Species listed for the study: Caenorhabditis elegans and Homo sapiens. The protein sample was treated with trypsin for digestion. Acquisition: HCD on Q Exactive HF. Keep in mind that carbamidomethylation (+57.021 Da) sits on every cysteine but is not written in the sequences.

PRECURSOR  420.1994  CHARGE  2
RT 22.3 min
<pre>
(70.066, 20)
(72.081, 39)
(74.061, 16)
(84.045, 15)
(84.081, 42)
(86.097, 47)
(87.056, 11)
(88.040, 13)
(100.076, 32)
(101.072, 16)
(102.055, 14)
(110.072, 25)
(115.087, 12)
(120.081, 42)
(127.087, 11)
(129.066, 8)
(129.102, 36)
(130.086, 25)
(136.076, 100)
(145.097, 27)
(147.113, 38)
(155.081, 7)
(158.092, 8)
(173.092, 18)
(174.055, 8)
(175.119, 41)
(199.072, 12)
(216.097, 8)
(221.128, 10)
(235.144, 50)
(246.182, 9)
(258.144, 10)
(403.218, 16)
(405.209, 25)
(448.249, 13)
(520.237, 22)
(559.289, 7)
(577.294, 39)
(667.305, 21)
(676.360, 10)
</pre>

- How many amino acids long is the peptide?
  Residues: 7.

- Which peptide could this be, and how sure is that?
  {"ATFDTER": "95%"}

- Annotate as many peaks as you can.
  * 175.119 = y1
* 405.209 = y3
* 520.237 = y4
* 667.305 = y5
* 173.092 = b2
* 158.092 = y1-NH3
* 155.081 = b2-H2O
* 145.097 = a2
* 74.061 = Imm-T
* 84.045 = Imm-E-H2O
* 88.040 = Imm-D
* 102.055 = Imm-E
* 120.081 = Imm-F

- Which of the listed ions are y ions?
  y1, y3, y4 and y5.

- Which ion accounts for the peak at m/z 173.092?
  The peak at m/z 173.092 comes from b2, that is, the first 2 residues (AT), charge 1+.

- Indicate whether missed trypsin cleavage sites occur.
  Zero.

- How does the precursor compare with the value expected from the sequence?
  Compared with the calculated m/z (420.1983), the error amounts to +2.6 ppm.